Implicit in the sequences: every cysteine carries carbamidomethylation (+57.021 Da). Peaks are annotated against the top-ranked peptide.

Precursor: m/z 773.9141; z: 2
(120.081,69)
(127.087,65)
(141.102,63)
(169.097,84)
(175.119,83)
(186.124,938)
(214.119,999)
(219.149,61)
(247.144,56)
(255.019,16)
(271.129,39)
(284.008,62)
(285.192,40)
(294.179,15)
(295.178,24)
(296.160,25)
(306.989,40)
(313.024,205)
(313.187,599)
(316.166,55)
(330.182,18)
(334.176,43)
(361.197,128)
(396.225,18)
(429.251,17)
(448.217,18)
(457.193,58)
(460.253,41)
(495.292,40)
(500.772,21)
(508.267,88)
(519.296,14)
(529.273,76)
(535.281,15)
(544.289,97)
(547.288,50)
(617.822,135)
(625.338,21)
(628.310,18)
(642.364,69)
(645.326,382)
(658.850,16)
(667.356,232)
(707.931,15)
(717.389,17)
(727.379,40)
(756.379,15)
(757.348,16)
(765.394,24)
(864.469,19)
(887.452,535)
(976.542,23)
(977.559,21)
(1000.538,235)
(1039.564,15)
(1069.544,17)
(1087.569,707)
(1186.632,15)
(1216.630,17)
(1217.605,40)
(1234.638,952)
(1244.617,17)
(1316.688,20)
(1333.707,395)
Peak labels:
175.12,y(1)+ +R
361.20,y(2)+ +W
508.27,y(3)+ +F
645.33,y(4)+ +H
887.45,y(6)+ +IE
1000.54,y(7)+ +I
500.77,y(7)++
1087.57,y(8)+ +S
544.29,y(8)++
1234.64,y(9)+ +F
617.82,y(9)++
1333.71,y(10)+ +V
667.36,y(10)++
214.12,b(2)+ +NV
313.19,b(3)+ +V
460.25,b(4)+ +F
547.29,b(5)+ +S
1039.56,b(9)+
1186.63,b(10)+ +F
757.35,y(5)-NH3+
535.28,y(8)-H2O++
1216.63,y(9)-H2O+
1217.61,y(9)-NH3+
1316.69,y(10)-NH3+
295.18,b(3)-H2O+
296.16,b(3)-NH3+
529.27,b(5)-H2O+
642.36,b(6)-H2O+
186.12,a(2)+
285.19,a(3)+
519.30,a(5)+
765.39,prec-NH3++
219.15,internal VF-CO
247.14,internal VF
316.17,internal VFS-H2O
334.18,internal VFS
120.08,Imm-F
Call: NVVFSIIEHFWR
Certainty: confident
PTMs: none
Formula: C75H107N19O17
Calculated mass: 1545.8092 Da
Share of listed intensity explained: 88%
Cleavages seen: 9 of 11
Measured neutral mass: 1545.814 Da

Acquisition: The sample was obtained from Homo sapiens. Proteins were cut into peptides with trypsin. Precursors were fragmented using HCD.